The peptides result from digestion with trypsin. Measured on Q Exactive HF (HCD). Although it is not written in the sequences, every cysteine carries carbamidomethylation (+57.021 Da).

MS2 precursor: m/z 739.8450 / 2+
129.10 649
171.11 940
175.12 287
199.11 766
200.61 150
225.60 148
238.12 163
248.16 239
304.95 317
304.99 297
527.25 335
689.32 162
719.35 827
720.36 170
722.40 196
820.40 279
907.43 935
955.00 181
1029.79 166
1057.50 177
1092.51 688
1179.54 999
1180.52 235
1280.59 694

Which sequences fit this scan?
{"TPTSGQSTPICSSR": "99%"}

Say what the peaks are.
171.11  a2
175.12  y1
199.11  b2
689.32  y13++
719.35  y6
820.40  y7
907.43  y8
1092.51  y10
1179.54  y11
1280.59  y12

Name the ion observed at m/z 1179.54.
The peak at m/z 1179.54 is assigned to y11, which represents the last 11 residues (SGQSTPICSSR), charge 1+.